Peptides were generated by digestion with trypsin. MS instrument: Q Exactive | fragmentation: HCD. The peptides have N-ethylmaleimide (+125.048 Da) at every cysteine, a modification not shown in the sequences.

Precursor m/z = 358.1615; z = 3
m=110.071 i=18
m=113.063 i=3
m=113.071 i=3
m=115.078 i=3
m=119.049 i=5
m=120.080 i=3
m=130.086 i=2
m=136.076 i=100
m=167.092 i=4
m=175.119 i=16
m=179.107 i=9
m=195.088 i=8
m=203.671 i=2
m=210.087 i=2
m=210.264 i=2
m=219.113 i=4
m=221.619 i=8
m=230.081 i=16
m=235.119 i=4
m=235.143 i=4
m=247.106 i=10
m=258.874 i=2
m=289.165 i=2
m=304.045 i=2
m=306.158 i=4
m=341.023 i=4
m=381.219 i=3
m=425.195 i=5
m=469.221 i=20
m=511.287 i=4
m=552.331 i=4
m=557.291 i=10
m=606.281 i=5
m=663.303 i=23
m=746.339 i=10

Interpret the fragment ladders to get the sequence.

Precursor record: m/z 358.1615 | charge 3+ | neutral mass 1071.463 Da.

y series read C-terminus first; origin at water plus a proton (19.018):
y1 175.119: +156.101 = R
y2 306.158: +131.039 = M
y3 469.221: +163.063 = Y
y4 606.281: +137.060 = H
y5 663.303: +57.022 = G
Going from the last y ion to the whole peptide (MH+): 409.17 = an unread stretch

Partial sequence: (409.17 Da)GHYMR.

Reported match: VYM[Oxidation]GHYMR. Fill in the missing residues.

VYM[Oxidation] accounts for the 409.17 gap (calc. 409.167).
Total: 1071.463 Da calculated, 1071.463 Da from the precursor.

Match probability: 0.98
Annotated peaks:
  136.076 imm(Y)
  663.303 y5
  469.221 y3
  110.071 imm(H)
  175.119 y1
  746.339 y6-CH4SO
  195.088 int. GH
  606.281 y4
  167.092 int. GH-CO
  235.143 a2
  306.158 y2
  235.119 y3++